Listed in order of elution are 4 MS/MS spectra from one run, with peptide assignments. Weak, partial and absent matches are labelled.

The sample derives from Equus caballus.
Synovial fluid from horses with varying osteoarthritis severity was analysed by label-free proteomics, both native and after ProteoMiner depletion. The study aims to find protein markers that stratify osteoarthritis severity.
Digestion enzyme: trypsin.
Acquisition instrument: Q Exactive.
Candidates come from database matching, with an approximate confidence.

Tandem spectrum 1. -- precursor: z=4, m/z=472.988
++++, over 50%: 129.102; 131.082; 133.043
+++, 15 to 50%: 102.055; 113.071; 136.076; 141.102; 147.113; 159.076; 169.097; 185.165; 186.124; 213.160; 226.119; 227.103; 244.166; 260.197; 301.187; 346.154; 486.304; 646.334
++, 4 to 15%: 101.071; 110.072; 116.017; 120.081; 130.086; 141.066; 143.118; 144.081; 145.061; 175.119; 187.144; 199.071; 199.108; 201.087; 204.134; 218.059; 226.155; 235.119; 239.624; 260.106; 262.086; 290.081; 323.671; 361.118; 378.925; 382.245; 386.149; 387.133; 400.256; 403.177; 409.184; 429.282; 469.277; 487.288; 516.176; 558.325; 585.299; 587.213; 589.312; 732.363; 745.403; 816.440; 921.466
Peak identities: 147.113 [y1], 244.166 [y2], 429.282 [y3], 486.304 [y4], 646.334 [y5], 323.671 [y5++], 745.403 [y6], 816.440 [y7], 159.076 [b2], 558.325 [b6], 129.102 [y1-H2O], 130.086 [y1-NH3], 226.155 [y2-H2O], 469.277 [y4-NH3], 141.066 [b2-H2O], 131.082 [a2], 361.118 [int. C(+57.02)EA], 387.133 [int. PEC(+57.02)], 400.256 [int. GTKL], 403.177 [int. C(+57.02)GK(+57.02)], 516.176 [int. PEC(+57.02)E], 587.213 [int. PEC(+57.02)EA], 102.055 [E immonium], 133.043 [C(cam) immonium]
Best hit: ASGTKLPEC(+57.02)EAVC(+57.02)GK(+57.02)PK
Chance of being right: 0.75
Other contenders: other (0.25)

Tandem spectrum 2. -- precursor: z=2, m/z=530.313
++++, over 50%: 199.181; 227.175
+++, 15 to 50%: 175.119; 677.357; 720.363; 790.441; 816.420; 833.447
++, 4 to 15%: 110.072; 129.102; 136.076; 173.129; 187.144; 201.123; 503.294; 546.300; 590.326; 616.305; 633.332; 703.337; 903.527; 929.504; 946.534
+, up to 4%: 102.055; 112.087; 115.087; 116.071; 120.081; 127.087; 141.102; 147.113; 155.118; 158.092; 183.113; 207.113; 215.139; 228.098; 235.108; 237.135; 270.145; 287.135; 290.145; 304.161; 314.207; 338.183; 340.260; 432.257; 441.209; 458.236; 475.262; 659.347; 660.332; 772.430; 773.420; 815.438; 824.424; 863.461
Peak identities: 175.119 [y1], 304.161 [y2], 475.262 [y3], 546.300 [y4], 633.332 [y5], 720.363 [y6], 833.447 [y7], 946.534 [y8], 227.175 [b2], 340.260 [b3], 158.092 [y1-NH3], 287.135 [y2-NH3], 458.236 [y3-NH3], 616.305 [y5-NH3], 703.337 [y6-NH3], 815.438 [y7-H2O], 816.420 [y7-NH3], 929.504 [y8-NH3], 199.181 [a2], 173.129 [int. LS-CO], 183.113 [int. LS-H2O], 201.123 [int. LS], 314.207 [int. LLS], 102.055 [E immonium], 112.087 [R-NH3 immonium]
Best hit: ILLSSAK(+43.01)ER
Chance of being right: 0.90
Other contenders: nothing close

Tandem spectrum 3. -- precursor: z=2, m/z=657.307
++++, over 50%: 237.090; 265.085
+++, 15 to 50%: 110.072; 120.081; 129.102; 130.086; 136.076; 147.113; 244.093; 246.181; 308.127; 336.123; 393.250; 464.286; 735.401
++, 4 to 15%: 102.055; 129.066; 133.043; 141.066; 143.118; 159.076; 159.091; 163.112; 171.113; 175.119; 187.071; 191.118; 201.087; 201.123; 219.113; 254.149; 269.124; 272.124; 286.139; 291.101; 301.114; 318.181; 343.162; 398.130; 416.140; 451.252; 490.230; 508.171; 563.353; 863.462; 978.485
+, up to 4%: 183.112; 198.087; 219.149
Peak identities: 147.113 [y1], 246.181 [y2], 393.250 [y3], 464.286 [y4], 563.353 [y5], 735.401 [y7], 863.462 [y9], 978.485 [y10], 265.085 [b2], 336.123 [b3], 508.171 [b5], 129.102 [y1-H2O], 130.086 [y1-NH3], 237.090 [a2], 308.127 [a3], 129.066 [int. GA], 143.118 [int. VA-CO], 159.076 [int. AD-CO], 171.113 [int. VA], 187.071 [int. AD], 191.118 [int. AF-CO], 219.113 [int. AF], 244.093 [int. ADG], 272.124 [int. GDV], 286.139 [int. DVA], 301.114 [int. DGAG], 318.181 [int. VAF], 343.162 [int. AGDV], 120.081 [F immonium]
Best hit: C(+47.98)LADGAGDVAFVK
Chance of being right: 0.85
Other contenders: other (0.15)

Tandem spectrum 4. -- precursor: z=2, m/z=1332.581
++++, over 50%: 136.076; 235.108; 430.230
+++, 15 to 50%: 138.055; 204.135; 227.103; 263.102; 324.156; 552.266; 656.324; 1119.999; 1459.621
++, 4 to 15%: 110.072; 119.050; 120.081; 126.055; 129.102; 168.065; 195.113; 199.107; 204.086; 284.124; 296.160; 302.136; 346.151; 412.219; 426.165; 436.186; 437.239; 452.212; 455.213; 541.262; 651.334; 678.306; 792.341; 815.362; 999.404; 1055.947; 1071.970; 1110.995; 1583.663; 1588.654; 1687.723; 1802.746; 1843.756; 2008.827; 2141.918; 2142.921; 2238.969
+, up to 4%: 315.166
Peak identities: 204.135 [y2], 430.230 [y4], 678.306 [y6], 815.362 [y7], 1459.621 [y12], 1588.654 [y13], 1687.723 [y14], 1802.746 [y15], 2141.918 [y18], 2238.969 [y19], 1119.999 [y19++], 263.102 [b2], 426.165 [b3], 129.102 [y1-H2O], 315.166 [y3-H2O], 412.219 [y4-H2O], 1110.995 [y19-H2O++], 235.108 [a2], 195.113 [int. PP], 199.107 [int. PE-CO], 227.103 [int. PE], 284.124 [int. PEG], 324.156 [int. PPE], 437.239 [int. PPEI], 455.213 [int. PEID], 552.266 [int. PPEID], 651.334 [int. PPEIDV], 110.072 [H immonium], 120.081 [F immonium], 136.076 [Y immonium], 2142.921 [y18 M+1]
Best hit: DFYPPEIDVEWQSNEHPEPEGK + a sodium ion in place of a proton (+21.982 Da) (site open)
Chance of being right: 0.90
Other contenders: nothing close